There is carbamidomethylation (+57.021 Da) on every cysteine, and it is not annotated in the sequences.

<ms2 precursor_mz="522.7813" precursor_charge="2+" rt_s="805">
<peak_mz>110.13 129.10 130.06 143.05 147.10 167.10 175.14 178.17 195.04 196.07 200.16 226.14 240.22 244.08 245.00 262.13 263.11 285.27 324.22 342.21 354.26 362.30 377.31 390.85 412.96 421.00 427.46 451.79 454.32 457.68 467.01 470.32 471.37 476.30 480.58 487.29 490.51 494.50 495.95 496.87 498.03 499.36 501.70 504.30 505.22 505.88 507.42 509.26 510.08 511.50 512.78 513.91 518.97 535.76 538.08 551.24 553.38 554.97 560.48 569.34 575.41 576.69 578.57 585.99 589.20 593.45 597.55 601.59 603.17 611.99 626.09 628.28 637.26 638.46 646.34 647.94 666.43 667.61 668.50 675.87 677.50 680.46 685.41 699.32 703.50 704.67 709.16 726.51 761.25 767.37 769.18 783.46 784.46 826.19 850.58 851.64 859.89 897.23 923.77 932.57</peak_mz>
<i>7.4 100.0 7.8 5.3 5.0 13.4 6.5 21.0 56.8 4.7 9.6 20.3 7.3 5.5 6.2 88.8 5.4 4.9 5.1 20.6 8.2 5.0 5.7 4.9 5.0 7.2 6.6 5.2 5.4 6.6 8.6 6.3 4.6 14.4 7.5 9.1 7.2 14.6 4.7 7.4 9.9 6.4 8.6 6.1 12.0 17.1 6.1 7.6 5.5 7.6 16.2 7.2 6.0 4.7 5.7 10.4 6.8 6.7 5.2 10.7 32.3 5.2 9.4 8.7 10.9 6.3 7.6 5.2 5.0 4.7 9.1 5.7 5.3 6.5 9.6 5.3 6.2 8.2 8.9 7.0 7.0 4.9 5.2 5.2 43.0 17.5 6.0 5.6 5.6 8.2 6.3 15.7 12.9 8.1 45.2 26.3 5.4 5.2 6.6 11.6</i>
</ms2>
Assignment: GHFKVVDSR
Estimated probability: 99%
Other contenders: none
Modifications: none | Chemical formula: C46H73N15O13 | Monoisotopic mass: 1043.5512 Da | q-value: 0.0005 | Protein: pre-rRNA 2'-O-ribose RNA methyltransferase FTSJ3 (FTSJ3, Q8IY81) | Protein positions: 819-827 | Neutral mass: 1043.548 Da
Peak annotations: 262.13 -> y2 | 195.04 -> b2 | 850.58 -> y7 | 703.50 -> y6 | 575.41 -> y5 | 851.64 -> y7 iso1 | 342.21 -> b3 | 704.67 -> y6 iso1 | 783.46 -> b7 | 494.50 -> y8++ | 476.30 -> y4 | 167.10 -> a2 | 569.34 -> b5 | 668.50 -> b6 | 110.13 -> imm. H | 175.14 -> y1 | 470.32 -> b4 | 377.31 -> y3 | 685.41 -> y6-H2O | 324.22 -> b3-H2O

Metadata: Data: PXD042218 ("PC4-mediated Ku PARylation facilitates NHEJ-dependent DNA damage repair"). The material is from Homo sapiens. Experimental condition: strain: Huh7; material: cell lysate; treatment: immunoprecipitation with anti-PC4 antibody; extract: anti-PC4 immunoprecipitate. Protease: trypsin. Acquisition details: instrument Orbitrap Fusion, fragmentation HCD. Fragment tolerance: 0.5 m/z.